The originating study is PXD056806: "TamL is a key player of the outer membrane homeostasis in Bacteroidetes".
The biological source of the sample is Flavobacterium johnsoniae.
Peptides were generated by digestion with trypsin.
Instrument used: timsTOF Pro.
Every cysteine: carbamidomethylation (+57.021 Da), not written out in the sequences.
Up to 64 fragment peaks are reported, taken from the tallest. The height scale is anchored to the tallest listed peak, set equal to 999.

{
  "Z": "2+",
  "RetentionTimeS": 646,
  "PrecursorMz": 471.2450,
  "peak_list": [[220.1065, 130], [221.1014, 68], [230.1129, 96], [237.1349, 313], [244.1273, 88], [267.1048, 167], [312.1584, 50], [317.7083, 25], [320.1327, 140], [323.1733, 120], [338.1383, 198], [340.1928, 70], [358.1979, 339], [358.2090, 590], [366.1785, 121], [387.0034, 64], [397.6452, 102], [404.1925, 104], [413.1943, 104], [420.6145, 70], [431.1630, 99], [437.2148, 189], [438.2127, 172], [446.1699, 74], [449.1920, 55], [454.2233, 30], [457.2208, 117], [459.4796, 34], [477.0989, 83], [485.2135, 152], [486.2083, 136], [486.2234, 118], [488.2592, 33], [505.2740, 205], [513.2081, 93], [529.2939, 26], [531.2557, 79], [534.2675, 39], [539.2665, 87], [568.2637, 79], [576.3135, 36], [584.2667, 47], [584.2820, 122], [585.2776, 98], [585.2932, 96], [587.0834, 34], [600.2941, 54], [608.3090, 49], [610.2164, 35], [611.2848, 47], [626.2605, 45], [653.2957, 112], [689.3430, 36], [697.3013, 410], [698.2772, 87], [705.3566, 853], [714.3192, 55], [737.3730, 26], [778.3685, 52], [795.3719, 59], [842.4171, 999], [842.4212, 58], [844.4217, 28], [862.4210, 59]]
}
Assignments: 237.13 = b2; 244.13 = y2-NH3; 358.21 = y3; 366.18 = b3; 413.19 = y7-NH3²⁺; 437.21 = b4; 485.21 = HEAF internal; 505.27 = y4; 576.31 = y5; 584.28 = b5; 705.36 = y6; 795.37 = b7; 842.42 = y7
Ranking:
1. VHEAFPNK, probability 0.99
Mods: none
Theoretical neutral mass: 940.4767 Da
Mass error: -1.3 ppm
Cleavages seen: 6 of 7
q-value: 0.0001